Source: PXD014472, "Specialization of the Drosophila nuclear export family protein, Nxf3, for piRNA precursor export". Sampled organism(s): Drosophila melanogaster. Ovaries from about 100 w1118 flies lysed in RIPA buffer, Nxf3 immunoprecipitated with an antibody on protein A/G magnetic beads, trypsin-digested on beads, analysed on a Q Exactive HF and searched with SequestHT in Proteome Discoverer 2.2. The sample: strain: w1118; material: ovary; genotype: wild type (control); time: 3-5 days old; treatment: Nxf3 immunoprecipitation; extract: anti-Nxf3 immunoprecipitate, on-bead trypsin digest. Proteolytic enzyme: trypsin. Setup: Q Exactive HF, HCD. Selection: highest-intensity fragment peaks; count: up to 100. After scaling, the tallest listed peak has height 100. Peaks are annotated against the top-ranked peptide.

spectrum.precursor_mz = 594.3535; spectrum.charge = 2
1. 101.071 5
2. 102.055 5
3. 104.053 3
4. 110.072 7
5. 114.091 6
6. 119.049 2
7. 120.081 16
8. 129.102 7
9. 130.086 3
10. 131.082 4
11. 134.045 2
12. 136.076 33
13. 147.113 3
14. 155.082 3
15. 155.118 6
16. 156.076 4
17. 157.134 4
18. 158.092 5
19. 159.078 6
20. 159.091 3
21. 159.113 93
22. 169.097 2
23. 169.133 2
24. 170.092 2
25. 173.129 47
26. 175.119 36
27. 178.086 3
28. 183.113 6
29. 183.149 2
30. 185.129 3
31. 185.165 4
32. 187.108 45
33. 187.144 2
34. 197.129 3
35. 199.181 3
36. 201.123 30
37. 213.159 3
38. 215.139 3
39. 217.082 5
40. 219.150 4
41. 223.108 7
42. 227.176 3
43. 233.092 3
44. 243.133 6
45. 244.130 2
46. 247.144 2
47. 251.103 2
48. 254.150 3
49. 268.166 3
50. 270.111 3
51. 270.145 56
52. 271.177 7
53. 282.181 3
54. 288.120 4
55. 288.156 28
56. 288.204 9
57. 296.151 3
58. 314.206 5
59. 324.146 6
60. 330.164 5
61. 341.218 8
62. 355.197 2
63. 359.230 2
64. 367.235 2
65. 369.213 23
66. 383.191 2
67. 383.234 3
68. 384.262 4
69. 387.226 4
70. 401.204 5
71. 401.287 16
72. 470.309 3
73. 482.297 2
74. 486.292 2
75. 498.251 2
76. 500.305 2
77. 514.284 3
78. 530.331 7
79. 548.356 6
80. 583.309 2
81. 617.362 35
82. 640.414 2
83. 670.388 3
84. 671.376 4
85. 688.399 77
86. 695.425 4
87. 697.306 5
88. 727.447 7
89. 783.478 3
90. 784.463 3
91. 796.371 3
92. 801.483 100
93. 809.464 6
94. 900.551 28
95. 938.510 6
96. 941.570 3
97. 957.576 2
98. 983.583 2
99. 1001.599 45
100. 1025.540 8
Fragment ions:
immonium E	102.055
int AS-CO	131.082
int LA-CO	157.134
y1-NH3	158.092
int AS	159.078
a2	159.113
b2-H2O	169.097
int VT-CO	173.129
y1	175.119
int VT-H2O	183.113
int LA	185.129
int VL-CO	185.165
b2	187.108
int LL-CO	199.181
int VT	201.123
int VL	213.159
int EL-CO	215.139
int SE	217.082
int LL	227.176
int EL	243.133
int ASE-H2O	270.111
b3-H2O	270.145
y2-NH3	271.177
int ASE	288.120
b3	288.156
y2	288.204
int TVL	314.206
int SEL	330.164
a4	359.230
b4-H2O	369.213
y3-NH3	384.262
b4	387.226
int LASE	401.204
y3	401.287
b5-H2O	482.297
b5	500.305
y4	530.331
y5	617.362
y6-H2O	670.388
y6-NH3	671.376
y6	688.399
y7-H2O	783.478
y7-NH3	784.463
y7	801.483
y8	900.551
y9-H2O	983.583
y9	1001.599
Candidate: SVTVLASELLR - confident, 99%
Chemical formula: C52H94N14O17
Cleavages seen: 9 of 10
Taxon: Drosophila melanogaster
Precursor neutral mass: 1186.692 Da
Termini: one end was not made by the enzyme